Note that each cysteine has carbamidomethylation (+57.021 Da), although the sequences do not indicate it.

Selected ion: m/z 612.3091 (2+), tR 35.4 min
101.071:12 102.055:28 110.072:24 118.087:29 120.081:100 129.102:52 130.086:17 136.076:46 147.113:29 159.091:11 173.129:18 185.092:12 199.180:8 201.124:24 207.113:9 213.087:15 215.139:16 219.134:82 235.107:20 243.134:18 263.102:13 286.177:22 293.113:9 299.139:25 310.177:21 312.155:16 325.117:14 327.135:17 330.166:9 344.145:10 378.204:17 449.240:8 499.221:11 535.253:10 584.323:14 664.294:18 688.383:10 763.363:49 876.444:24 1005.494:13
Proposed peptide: SGFKDEVLETV - confident
Modifications: none
Formula: C54H86N12O20
Precursor error: -3.7 ppm
Backbone bonds with an ion: 6 of 10
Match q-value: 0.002
Protein's organism: Saccharomyces cerevisiae
Order taken from the database: S1-D5
Peak labels:
y1+: 118.087
y2+: 219.134
b5+: 535.253
b6+: 664.294
b7+: 763.363
b8+: 876.444
b9+: 1005.494
y2-H2O+: 201.124
y3-H2O+: 330.166
int DEV: 344.145
imm E: 102.055
imm F: 120.081

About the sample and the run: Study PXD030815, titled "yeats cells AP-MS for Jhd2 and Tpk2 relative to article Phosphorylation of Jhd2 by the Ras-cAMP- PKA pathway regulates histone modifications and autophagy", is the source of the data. The sample under study is from Saccharomyces cerevisiae. Recorded for this sample: material: affinity-purified protein complexes from cell lysate; medium: YPD rich medium; time: grown to OD600 1.0; extract: anti-FLAG or IgG bead affinity purification, on-bead trypsin digest. Proteins were digested with trypsin. Mass spectrometer: Q Exactive HF. Fragmentation method: HCD.